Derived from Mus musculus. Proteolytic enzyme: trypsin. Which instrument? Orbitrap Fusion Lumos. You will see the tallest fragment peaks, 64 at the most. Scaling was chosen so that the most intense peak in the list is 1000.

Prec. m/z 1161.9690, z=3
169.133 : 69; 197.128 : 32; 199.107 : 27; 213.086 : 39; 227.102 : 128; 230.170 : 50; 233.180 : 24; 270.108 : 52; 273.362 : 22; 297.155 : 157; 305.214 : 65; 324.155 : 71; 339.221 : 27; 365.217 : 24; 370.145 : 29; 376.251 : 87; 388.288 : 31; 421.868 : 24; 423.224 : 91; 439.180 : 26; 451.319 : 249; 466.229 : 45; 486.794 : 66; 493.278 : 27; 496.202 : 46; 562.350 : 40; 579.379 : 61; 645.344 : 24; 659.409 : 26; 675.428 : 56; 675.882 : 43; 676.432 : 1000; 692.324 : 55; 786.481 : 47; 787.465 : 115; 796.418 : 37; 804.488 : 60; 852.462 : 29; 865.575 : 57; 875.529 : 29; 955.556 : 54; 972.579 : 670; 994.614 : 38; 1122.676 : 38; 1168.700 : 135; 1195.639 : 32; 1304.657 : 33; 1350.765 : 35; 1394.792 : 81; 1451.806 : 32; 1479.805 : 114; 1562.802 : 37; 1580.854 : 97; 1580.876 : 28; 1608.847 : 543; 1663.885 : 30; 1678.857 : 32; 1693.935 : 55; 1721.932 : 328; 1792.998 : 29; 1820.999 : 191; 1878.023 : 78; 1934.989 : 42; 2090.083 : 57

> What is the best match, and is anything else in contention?
[+304.2071]-AGK[+304.2071]EQGGNEELVGPDPEPVPAQPQK[+304.2071], probability 99%

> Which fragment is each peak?
| m/z | ion |
|---|---|
| 676.43 | y3 |
| 972.58 | y6 |
| 1608.85 | b10 |
| 1721.93 | b11 |
| 451.32 | y1 |
| 1821.00 | b12 |
| 297.16 | internal PAQ |
| 1168.70 | y8 |
| 227.10 | internal PE |
| 787.47 | y4-NH3 |
| 1479.81 | b9 |
| 1580.85 | a10 |
| 423.22 | internal PEPV |
| 376.25 | b1 |
| 1394.79 | y10 |
| 1878.02 | b13 |
| 324.16 | internal PEP |
| 169.13 | internal PV-CO |
| 486.79 | y6^2+ |
| 305.21 | intact tag |
| 579.38 | y2 |
| 804.49 | y4 |
| 865.58 | b3 |
| 2090.08 | b15 |
| 1693.94 | a11 |
| 955.56 | y6-NH3 |
| 270.11 | internal GPD |
| 786.48 | y4-H2O |
| 675.88 | b8^2+ |
| 562.35 | y2-NH3 |
| 213.09 | internal PD |
| 1122.68 | b5 |
| 994.61 | b4 |
| 796.42 | b10-NH3^2+ |
| 1350.77 | b8 |
| 1451.81 | a9 |
| 197.13 | internal PV |
| 1663.89 | y13 |
| 852.46 | b11-H2O^2+ |
| 1793.00 | a12 |
| 875.53 | y5 |
| 199.11 | internal PE-CO |
| 493.28 | internal PVPAQ |
| 659.41 | y3-NH3 |
| 439.18 | internal PDPE |
| 365.22 | internal PVPA |

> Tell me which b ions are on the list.
b1, b3, b4, b5, b8, b9, b10, b11, b12, b13 and b15.

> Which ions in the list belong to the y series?
y1, y2, y3, y4, y5, y6, y8, y10 and y13.